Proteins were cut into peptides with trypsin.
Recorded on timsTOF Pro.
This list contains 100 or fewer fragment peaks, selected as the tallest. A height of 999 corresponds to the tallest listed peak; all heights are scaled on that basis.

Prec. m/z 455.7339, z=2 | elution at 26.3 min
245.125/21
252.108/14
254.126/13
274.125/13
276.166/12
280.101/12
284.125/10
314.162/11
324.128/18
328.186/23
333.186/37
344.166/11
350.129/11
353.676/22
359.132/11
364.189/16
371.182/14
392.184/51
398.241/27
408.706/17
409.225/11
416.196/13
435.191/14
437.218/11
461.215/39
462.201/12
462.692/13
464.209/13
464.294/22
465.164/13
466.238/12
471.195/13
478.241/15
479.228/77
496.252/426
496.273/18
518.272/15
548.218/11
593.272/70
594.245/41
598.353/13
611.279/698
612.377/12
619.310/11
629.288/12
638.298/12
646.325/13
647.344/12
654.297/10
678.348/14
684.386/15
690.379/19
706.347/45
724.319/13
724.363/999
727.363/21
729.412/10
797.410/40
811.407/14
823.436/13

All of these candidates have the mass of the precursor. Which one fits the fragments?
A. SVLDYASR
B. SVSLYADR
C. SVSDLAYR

Answer: A
For the b and y ions, the match counts are 5 for A, 2 for B and 3 for C.

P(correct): 99%
Annotated peaks:
mz,ion
724.363,y6
611.279,y5
496.252,y4
479.228,y4-NH3
593.272,y5-H2O
392.184,internal LDY
706.347,y6-H2O
333.186,y3
328.186,internal VLD
353.676,y6-H2O^2
245.125,y2-NH3
478.241,y4-H2O
823.436,y7